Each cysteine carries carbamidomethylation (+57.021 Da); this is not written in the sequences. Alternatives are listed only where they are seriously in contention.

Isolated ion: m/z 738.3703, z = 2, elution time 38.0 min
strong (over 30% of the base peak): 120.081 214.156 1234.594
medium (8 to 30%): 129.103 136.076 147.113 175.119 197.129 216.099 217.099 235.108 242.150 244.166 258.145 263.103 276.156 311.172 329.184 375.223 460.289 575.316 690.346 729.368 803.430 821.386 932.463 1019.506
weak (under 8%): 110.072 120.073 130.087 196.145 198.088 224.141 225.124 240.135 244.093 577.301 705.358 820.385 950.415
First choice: QLSQSELDDLTAR (secure, 99%)
Modified residues: none; Chemical formula: C60H102N18O25; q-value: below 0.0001; Source protein: HMG box domain-containing protein (FUG_LOCUS257677, A0A4E9DUW8); Observed mass: 1474.726 Da; Order not shown by the fragments: Q1-L2, L10-A12
Matched peaks: y1 = 175.119; internal-SQ-H2O = 198.088; a2 = 214.156; internal-SQ = 216.099; b2-H2O = 224.141; b2-NH3 = 225.124; b2 = 242.150; b3-H2O = 311.172; b3 = 329.184; y4 = 460.289; y5 = 575.316; y6 = 690.346; parent-H2O^2 = 729.368; y7 = 803.430; y8 = 932.463; y9 = 1019.506; y11 = 1234.594
Likely interfering peptide: FDFNEDQMAVEK, 2+, precursor 736.82. Ions: y1 = 147.113; b2 = 263.103; y2 = 276.156; y3 = 375.223; y5 = 577.301; y6 = 705.358; y7 = 820.385

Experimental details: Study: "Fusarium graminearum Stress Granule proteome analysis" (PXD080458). Sample species: Fusarium graminearum. Sample details: extract: stress granule-enriched fraction. The peptides come from proteins digested with trypsin. Tandem mass spectra were obtained on Q Exactive.